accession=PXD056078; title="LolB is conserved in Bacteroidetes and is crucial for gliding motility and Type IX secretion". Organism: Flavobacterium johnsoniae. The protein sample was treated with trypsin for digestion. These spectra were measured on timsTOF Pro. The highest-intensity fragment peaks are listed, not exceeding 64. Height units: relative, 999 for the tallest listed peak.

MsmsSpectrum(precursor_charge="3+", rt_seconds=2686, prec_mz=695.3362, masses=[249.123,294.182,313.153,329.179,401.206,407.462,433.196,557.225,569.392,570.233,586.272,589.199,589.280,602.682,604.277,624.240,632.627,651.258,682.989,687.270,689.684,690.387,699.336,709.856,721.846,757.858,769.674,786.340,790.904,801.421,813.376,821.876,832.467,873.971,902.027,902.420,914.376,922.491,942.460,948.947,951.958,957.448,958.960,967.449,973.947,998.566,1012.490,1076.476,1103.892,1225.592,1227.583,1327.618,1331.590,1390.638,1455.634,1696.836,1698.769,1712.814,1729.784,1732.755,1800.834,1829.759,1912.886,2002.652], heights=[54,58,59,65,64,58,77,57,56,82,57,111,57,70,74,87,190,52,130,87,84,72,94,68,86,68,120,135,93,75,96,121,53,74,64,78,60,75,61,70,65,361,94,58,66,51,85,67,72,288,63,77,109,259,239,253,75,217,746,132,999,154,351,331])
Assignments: 294.182: y_2 +FK | 433.196: y_7++ | 1327.618: y_11 | 821.876: y_14++ +EDA | 1729.784: y_15 +S | 1800.834: y_16 +A | 957.448: y_17++ +I | 948.947: y_17-NH3++ | 401.206: int IASE
Top hit: AVIASEDATFLTHN(deam)GFDFK
Estimated probability: 50%